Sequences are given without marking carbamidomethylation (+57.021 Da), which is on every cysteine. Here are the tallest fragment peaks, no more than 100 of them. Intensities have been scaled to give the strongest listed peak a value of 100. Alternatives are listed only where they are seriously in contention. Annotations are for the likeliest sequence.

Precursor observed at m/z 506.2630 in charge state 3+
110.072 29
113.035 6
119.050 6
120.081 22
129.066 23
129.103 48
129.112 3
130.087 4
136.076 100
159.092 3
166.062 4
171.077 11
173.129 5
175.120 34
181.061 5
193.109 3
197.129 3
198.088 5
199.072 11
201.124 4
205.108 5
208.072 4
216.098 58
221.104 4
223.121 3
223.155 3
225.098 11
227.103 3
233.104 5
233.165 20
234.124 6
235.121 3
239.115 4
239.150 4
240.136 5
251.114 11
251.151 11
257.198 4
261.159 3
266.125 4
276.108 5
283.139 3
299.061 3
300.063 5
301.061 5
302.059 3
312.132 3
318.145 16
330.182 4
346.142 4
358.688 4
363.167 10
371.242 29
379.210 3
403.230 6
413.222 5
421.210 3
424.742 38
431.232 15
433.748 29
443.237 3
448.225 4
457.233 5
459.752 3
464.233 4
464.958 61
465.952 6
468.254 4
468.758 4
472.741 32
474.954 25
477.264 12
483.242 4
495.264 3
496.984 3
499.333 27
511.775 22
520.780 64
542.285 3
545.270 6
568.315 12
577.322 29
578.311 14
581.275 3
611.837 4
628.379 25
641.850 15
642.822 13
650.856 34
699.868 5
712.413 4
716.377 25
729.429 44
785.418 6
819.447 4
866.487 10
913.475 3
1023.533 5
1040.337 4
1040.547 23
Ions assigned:
- y1 +R, 175.120
- y3 +PV, 371.242
- y4 +K, 499.333
- y5 +E, 628.379
- y6 +T, 729.429
- y7 +H, 866.487
- y7 2+, 433.748
- y8 2+ +S, 477.264
- y9 +S, 1040.547
- y9 2+, 520.780
- y10 2+ +I, 577.322
- y11 2+ +F, 650.856
- b2 +TN, 216.098
- b3 +F, 363.167
- y7-H2O 2+, 424.742
- y8-H2O 2+, 468.254
- y9-NH3, 1023.533
- y9-H2O 2+, 511.775
- y10-H2O 2+, 568.315
- y11-H2O 2+, 641.850
- b2-H2O, 198.088
- b2-NH3, 199.072
- b3-NH3, 346.142
- b5-H2O, 545.270
- internal IS-CO, 173.129
- internal PV, 197.129
- internal IS, 201.124
- internal HT-H2O, 221.104
- internal SH, 225.098
- internal FI-CO, 233.165
- internal HT, 239.115
- internal FI, 261.159
- internal SSH, 312.132
- imm(H), 110.072
- imm(F), 120.081
- y8-H2O 2+ isotope, 468.758
Best match: TNFISSHTEKPVR as its M+1 isotope
Reliability: 90%
Next best: none found
Chemical formula: C66H106N20O21
Matched intensity: 52%
Cleavages seen: 10 of 12
Protein's organism: Homo sapiens
Measured neutral mass: 1515.767 Da (M+1 peak)

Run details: The biological material was derived from Homo sapiens. The digesting enzyme was trypsin. How were the ions fragmented? By HCD.